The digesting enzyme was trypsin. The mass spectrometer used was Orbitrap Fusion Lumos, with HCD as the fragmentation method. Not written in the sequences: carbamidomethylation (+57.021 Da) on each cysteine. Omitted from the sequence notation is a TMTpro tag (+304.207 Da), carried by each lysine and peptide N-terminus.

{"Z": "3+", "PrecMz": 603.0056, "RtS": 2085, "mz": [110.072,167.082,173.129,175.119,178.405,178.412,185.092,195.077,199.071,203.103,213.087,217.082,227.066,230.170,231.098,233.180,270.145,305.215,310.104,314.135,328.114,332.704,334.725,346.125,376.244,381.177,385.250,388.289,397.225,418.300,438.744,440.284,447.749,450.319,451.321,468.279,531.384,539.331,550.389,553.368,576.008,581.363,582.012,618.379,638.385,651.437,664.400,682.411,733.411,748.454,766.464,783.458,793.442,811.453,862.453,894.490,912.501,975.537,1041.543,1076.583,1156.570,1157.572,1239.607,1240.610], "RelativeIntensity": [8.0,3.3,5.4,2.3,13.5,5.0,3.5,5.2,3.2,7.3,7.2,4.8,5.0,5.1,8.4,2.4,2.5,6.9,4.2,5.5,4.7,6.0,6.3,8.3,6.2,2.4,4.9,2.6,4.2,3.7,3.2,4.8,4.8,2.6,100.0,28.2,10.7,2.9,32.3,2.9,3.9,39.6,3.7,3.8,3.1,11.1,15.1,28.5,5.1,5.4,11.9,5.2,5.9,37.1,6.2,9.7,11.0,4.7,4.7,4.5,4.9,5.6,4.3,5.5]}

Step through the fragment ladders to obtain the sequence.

In neutral form, the 3+ precursor at m/z 603.0056 has a mass of 1805.995 Da.

Series: y; read from: C-terminus; start: water plus a proton (19.018):
y1 451.321: +432.303 = K(+304.21)
y2 550.389: +99.068 = V
y3 651.437: +101.048 = T
y4 766.464: +115.027 = D
The whole peptide (MH+) lies 1040.54 above the last y ion, matching a gap, left open

The b-ion series, read from the N-terminus, with a start of 1.007 (one proton):
b1 468.279: +467.272 = Y with the terminal +304.21
b2 581.363: +113.084 = L/I
b3 682.411: +101.048 = T
b4 811.453: +129.042 = E
b5 912.501: +101.048 = T
b6 1041.543: +129.042 = E
b7 1156.570: +115.027 = D
The last b ion falls 632.42 short of MH+ minus water, which corresponds to a gap, left open

matched_peptide = YLTETEDTVK; calculated_mass = 1805.991 Da. The ladders do not distinguish L from I.

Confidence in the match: 99%
Ion assignments:
- 199.071: DT-H2O internal
- 203.103: TE-CO internal
- 213.087: TE-H2O internal
- 217.082: DT internal
- 231.098: TE internal
- 305.215: tag ion
- 328.114: TED-H2O internal
- 346.125: TED internal
- 440.284: a1
- 451.321: y1
- 468.279: b1
- 550.389: y2
- 553.368: a2
- 581.363: b2
- 651.437: y3
- 664.400: b3-H2O
- 682.411: b3
- 748.454: y4-H2O
- 766.464: y4
- 783.458: a4
- 793.442: b4-H2O
- 811.453: b4
- 894.490: b5-H2O
- 912.501: b5
- 1041.543: b6
- 1156.570: b7
- 1157.572: b7 isotope
- 1239.607: b8-H2O
- 1240.610: b8-H2O isotope